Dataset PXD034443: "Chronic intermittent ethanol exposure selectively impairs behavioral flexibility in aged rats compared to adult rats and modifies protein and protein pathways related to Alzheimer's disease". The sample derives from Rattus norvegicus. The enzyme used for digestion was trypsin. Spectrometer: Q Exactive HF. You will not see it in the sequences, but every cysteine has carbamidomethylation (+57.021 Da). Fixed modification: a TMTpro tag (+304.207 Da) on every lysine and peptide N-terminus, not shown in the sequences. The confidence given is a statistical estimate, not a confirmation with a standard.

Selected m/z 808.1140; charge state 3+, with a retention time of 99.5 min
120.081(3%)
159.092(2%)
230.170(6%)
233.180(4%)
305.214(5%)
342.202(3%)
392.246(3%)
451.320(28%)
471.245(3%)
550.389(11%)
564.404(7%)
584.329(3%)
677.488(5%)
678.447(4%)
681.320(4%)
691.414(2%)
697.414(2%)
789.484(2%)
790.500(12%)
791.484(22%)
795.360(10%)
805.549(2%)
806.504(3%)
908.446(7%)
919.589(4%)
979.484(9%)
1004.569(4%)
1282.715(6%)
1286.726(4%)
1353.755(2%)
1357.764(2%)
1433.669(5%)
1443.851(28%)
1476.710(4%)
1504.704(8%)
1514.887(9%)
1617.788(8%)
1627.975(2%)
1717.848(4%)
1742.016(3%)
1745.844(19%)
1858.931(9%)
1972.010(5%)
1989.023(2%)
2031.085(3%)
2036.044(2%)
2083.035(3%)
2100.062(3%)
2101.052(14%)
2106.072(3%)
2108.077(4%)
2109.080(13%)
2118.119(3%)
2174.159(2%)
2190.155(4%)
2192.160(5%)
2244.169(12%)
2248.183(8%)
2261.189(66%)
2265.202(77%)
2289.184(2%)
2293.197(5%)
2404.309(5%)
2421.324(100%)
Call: unknown